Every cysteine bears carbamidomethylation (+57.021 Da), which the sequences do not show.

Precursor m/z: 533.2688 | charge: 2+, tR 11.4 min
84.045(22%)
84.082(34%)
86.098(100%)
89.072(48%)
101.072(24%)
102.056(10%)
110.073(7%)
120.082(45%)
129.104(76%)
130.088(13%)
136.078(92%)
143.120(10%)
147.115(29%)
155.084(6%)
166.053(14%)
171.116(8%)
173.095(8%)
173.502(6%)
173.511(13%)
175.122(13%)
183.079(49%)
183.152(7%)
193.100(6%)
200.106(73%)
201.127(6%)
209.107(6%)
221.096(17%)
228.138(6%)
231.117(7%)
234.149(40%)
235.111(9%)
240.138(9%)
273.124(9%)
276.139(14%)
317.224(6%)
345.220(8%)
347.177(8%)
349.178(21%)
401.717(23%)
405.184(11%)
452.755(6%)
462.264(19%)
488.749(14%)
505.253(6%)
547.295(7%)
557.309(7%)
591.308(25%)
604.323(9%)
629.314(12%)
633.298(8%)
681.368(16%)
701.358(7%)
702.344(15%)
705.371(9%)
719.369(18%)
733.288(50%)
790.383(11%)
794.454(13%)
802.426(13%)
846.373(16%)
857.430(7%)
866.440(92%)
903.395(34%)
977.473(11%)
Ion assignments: y1 +K at 147.12 | y2 +S at 234.15 | y3 +D at 349.18 | y4 +L at 462.26 | y5 +E at 591.31 | y6 +Q at 719.37 | y7 +F at 866.44 | b2 +AQ at 200.11 | b3 +F at 347.18 | y1-H2O at 129.10 | y1-NH3 at 130.09 | y6-H2O at 701.36 | y6-NH3 at 702.34 | y8-NH3 at 977.47 | y8-H2O^2+ at 488.75 | b2-NH3 at 183.08 | internal QF at 276.14 | internal FQE at 405.18 | imm. E-H2O at 84.05 | imm. K-NH3 at 84.08 | imm. L/I at 86.10 | imm. Q at 101.07 | imm. E at 102.06 | imm. F at 120.08
Sequences that fit:
#1 AQFQELDSK (0.99)
Mods: none | Molecular formula: C46H72N12O17 | Theoretical neutral mass: 1064.5138 Da | Explained intensity: 57% | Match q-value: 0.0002 | Species: Saccharomyces cerevisiae | Order not shown by the fragments: A1-Q2

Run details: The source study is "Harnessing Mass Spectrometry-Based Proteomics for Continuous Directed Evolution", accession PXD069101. The origin of the sample is Saccharomyces cerevisiae. The sample: method: nano C18 LC, Orbitrap Fusion DDA, label-free. Proteolysis was carried out with trypsin. Fragmentation type: HCD.